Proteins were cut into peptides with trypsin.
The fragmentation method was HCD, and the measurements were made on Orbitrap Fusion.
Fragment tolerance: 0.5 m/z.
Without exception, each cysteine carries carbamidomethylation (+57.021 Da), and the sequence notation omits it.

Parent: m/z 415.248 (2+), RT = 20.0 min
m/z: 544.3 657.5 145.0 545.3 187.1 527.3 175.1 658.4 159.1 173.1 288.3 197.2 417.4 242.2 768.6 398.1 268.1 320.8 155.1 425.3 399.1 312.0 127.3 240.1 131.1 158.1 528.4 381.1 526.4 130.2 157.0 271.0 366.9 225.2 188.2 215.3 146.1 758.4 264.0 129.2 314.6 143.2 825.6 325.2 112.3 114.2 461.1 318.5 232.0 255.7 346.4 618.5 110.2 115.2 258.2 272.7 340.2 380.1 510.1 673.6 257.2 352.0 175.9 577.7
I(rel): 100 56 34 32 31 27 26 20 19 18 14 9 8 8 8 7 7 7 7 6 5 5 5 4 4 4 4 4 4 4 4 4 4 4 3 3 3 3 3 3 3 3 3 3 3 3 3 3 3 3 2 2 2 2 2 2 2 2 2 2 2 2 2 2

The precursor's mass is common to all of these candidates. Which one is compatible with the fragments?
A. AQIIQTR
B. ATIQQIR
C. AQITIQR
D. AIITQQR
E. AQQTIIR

Choice B (ATIQQIR).

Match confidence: 99%
Fragment assignments: 145.0 -> a2, 155.1 -> b2-H2O, 158.1 -> y1-NH3, 173.1 -> b2, 175.1 -> y1, 258.2 -> a3, 268.1 -> b3-H2O, 288.3 -> y2, 527.3 -> y4-NH3, 528.4 -> y4-NH3 isotope, 544.3 -> y4, 545.3 -> y4 isotope, 657.5 -> y5, 658.4 -> y5 isotope, 758.4 -> y6